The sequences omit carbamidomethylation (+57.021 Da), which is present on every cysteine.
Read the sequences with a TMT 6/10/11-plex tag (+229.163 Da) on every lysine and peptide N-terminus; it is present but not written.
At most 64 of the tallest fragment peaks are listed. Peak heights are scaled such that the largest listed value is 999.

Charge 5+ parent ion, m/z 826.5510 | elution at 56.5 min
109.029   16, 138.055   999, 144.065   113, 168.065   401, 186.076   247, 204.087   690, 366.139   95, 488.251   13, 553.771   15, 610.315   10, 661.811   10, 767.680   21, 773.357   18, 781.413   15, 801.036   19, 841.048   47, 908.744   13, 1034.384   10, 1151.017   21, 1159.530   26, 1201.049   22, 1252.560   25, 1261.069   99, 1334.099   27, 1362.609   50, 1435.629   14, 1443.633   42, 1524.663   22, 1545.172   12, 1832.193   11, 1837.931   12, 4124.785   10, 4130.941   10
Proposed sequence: RHEEGHMLN(+1809.67)CTCFGQGR at M+1
Estimated probability: 0.90
Not ruled out: nothing close
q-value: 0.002
Protein: Fibronectin (Fn1, P11276)
Protein positions: 534-550
Species: Mus musculus
Residues the ladder does not order: R1-E4, G5-H6, N9-R17
Fragment ions: ox HexNAc fragment (138.055), ox HexNAc fragment (144.065), ox HexNAc-2H2O (168.065), ox HexNAc-H2O (186.076), ox HexNAc (204.087), ox HexHexNAc (366.139), b6^2 (488.251), b7^2 (553.771), b8^2 (610.315), Y0^3 (773.357), b4 (781.413), Y1^3 (841.048), Y2^3 (908.744), Y0^2 (1159.530), Y1^2 (1261.069), Y1+Fuc^2 (1334.099), Y2^2 (1362.609), Y2+Fuc^2 (1435.629), Y3^2 (1443.633), Y4^2 (1524.663)

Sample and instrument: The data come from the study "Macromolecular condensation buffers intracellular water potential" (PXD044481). The sample is from Mus musculus. Experimental condition: material: primary lung fibroblasts; tmt channels: control, hypoosmotic, hyperosmotic, low temperature, high temperature (duplicates) mixed in one run. enzyme=trypsin. Spectra from Q Exactive, fragmentation method HCD.